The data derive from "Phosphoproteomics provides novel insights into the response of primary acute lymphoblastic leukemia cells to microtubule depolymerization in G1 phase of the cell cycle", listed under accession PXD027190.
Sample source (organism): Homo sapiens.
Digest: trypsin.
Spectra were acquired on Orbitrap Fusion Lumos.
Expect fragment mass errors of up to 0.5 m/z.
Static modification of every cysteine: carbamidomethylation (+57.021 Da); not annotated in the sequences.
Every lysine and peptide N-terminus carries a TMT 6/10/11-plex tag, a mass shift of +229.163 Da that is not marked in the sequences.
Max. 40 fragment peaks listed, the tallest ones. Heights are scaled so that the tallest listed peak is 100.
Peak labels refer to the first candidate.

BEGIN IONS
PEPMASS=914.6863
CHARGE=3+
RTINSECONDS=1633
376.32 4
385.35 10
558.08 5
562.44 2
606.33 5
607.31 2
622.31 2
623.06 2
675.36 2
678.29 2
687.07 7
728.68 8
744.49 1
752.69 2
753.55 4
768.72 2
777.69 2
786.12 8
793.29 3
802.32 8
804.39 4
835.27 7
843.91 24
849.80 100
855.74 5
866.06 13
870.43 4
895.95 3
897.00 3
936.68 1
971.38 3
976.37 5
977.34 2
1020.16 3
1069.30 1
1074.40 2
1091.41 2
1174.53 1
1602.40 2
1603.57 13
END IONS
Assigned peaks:
* 385.35 = y5 2+
* 558.08 = y8 2+
* 622.31 = y9 2+
* 675.36 = b4-H3PO4
* 687.07 = y10 2+
* 728.68 = y11-H3PO4 2+
* 777.69 = y11 2+
* 786.12 = y12-H3PO4 2+
* 804.39 = b5-H3PO4
* 835.27 = y12 2+
* 1074.40 = b7
* 1091.41 = b8-H3PO4
Assignment: FNDS[+79.9663]EGDDT[+79.9663]EETEDYRQFR (strong)
Mods: phosphorylation on S4 and phosphorylation on T9
Elemental formula: C105[13C]4H159N28[15N]O50P2
Protein: Bcl-2-associated transcription factor 1 (BCLAF1, Q9NYF8)
Protein's organism: Homo sapiens
Precursor neutral mass: 2741.037 Da
Order not shown by the fragments: F1-D7, T12-D14, Y15-R19